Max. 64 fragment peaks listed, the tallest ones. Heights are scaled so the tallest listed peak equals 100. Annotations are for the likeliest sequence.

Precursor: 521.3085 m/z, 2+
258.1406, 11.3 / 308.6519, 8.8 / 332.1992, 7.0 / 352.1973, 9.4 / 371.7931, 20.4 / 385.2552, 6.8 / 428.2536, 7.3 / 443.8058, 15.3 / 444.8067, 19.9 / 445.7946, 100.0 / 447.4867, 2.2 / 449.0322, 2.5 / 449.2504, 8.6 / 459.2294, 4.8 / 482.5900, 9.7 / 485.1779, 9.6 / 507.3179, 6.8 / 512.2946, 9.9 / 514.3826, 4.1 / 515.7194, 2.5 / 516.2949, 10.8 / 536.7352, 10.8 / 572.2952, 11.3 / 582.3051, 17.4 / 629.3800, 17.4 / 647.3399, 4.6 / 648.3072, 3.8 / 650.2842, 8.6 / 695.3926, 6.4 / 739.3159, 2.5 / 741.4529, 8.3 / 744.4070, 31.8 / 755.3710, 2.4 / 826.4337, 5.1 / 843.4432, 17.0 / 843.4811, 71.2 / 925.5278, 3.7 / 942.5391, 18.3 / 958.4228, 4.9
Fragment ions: y3 at 385.2552; y4 at 516.2949; y5 at 629.3800; y6 at 744.4070; y7 at 843.4811; y8 at 942.5391; internal VDLM at 459.2294
Proposed sequence: VVVDLMPLR 99%
PTMs: none
Error: -2.7 ppm
Intensity explained: 31%
Cleavages seen: 6 of 8
From protein: Trans-feruloyl-CoA hydratase (CCNA_02484, A0A0H3C972)
Residues: 153-161
Protein's organism: Caulobacter vibrioides

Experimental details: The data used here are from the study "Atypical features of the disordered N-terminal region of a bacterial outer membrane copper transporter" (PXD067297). The sample material stems from Caulobacter vibrioides NA1000. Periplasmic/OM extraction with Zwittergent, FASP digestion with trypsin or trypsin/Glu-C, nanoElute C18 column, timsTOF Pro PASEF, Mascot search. Sample conditions: strain: NA1000; medium: PYE. Proteins were subjected to digestion with trypsin. These spectra were measured on timsTOF Pro.